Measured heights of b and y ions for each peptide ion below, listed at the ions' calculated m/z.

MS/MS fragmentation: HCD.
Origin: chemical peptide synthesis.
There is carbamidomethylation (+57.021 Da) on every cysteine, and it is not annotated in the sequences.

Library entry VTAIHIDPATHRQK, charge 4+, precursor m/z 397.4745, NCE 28
138.089:2 <y2^2>
147.113:8 <y1>
201.123:8 <b2>
284.669:5 <y4^2>
335.193:8 <y5^2>
370.712:4 <y6^2>
401.551:46 <y10^3>
419.238:100 <y7^2>
424.237:2 <b8^2>
431.272:5 <y3>
439.246:19 <y11^3>
462.925:21 <y12^3>
476.752:11 <y8^2>
496.607:53 <y13^3>
522.303:1 <b5>
533.294:22 <y9^2>
568.331:12 <y4>
601.823:43 <y10^2>
658.365:11 <y11^2>
669.379:12 <y5>
693.884:1 <y12^2>
740.416:3 <y6>
837.469:11 <y7>
952.496:5 <y8>
1065.580:1 <y9>

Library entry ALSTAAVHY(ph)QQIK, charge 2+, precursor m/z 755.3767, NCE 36
147.113:84 <y1>
185.128:68 <b2>
260.197:38 <y2>
373.208:12 <b4>
448.705:33 <y6^2>
533.758:10 <y8^2>
569.276:34 <y9^2>
759.344:59 <y5>
896.403:100 <y6>
995.471:52 <y7>
1066.508:53 <y8>
1137.545:29 <y9>
1325.625:16 <y11>

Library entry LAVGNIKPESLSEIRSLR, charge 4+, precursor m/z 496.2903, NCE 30
175.119:2 <y1>
185.128:13 <b2>
284.197:1 <b3>
322.714:4 <y5^2>
341.218:3 <b4>
429.574:7 <y11^3>
430.751:3 <y7^2>
487.293:3 <y8^2>
530.809:14 <y9^2>
547.981:3 <y14^3>
566.988:6 <y15^3>
595.330:8 <y10^2>
600.011:14 <y16^3>
623.690:2 <y17^3>
643.857:100 <y11^2>
821.468:2 <y14^2>
849.979:6 <y15^2>

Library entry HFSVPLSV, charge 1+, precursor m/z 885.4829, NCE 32
205.118:3 <y2>
285.135:100 <b2>
318.202:1 <y3>
372.167:51 <b3>
415.255:39 <y4>
471.235:58 <b4>
514.324:6 <y5>
568.288:2 <b5>
681.372:6 <b6>
768.404:4 <b7>

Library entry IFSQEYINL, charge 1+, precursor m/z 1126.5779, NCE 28
246.145:12 <y2>
261.160:22 <b2>
348.192:6 <b3>
359.229:7 <y3>
476.250:18 <b4>
605.293:54 <b5>
768.356:100 <b6>
881.440:26 <b7>

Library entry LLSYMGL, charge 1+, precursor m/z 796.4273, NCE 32
132.102:3 <y1>
189.123:17 <y2>
227.175:100 <b2>
314.207:89 <b3>
320.164:70 <y3>
477.271:12 <b4>
483.227:11 <y4>
570.259:4 <y5>
608.311:5 <b5>
665.333:7 <b6>

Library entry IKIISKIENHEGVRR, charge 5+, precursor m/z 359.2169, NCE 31
175.119:52 <y1>
242.186:10 <b2>
244.159:20 <y4^2>
251.809:9 <y6^3>
289.823:3 <y7^3>
308.680:16 <y5^2>
332.837:1 <y8^3>
355.270:10 <b3>
370.532:5 <y9^3>
377.209:21 <y6^2>
413.230:11 <y10^3>
434.231:41 <y7^2>
442.241:22 <y11^3>
479.936:13 <y12^3>
487.310:10 <y4>
498.752:88 <y8^2>
517.630:5 <y13^3>
555.294:100 <y9^2>
616.353:5 <y5>
619.342:23 <y10^2>
662.858:83 <y11^2>
719.400:11 <y12^2>
867.454:2 <y7>

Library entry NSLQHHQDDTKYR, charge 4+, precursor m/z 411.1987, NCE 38
175.119:24 <y1>
202.082:4 <b2>
233.642:7 <y3^2>
284.166:36 <y4^2>
338.182:100 <y2>
341.680:3 <y5^2>
399.193:2 <y6^2>
400.523:3 <y9^3>
463.222:2 <y7^2>
466.277:30 <y3>
531.752:17 <y8^2>
567.325:19 <y4>
600.281:4 <y9^2>
682.352:10 <y5>
797.379:12 <y6>
925.437:12 <y7>
1062.496:6 <y8>

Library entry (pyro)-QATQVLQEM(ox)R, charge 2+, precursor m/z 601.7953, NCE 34
175.119:24 <y1>
183.076:8 <b2>
284.124:30 <b3>
322.154:19 <y2>
346.673:3 <y5^2>
412.183:72 <b4>
451.197:27 <y3>
511.251:35 <b5>
579.255:57 <y4>
624.335:2 <b6>
692.340:100 <y5>
791.408:40 <y6>
919.467:4 <y7>

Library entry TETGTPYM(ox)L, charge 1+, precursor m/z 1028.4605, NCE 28
231.098:2 <b2>
279.137:20 <y2>
442.201:6 <y3>
490.214:3 <b5>
539.253:100 <y4>
587.267:1 <b6>
640.301:6 <y5>
697.323:2 <y6>
750.330:2 <b7>
798.370:4 <y7>
897.366:2 <b8>

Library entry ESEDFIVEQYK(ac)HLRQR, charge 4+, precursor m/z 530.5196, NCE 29
217.082:3 <b2>
355.214:3 <y5^2>
433.902:3 <y9^3>
440.267:6 <y6^2>
461.151:2 <b4>
466.925:15 <y10^3>
504.620:11 <y11^3>
521.799:16 <y7^2>
553.642:4 <y12^3>
585.828:40 <y8^2>
591.985:5 <y13^3>
608.220:4 <b5>
650.349:89 <y9^2>
699.884:100 <y10^2>
721.304:2 <b6>
756.426:23 <y11^2>
829.960:4 <y12^2>
887.473:4 <y13^2>

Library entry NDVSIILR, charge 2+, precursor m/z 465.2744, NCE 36
175.119:26 <y1>
230.077:47 <b2>
288.203:9 <y2>
329.146:10 <b3>
401.287:27 <y3>
514.371:21 <y4>
601.403:100 <y5>
700.472:35 <y6>
815.499:8 <y7>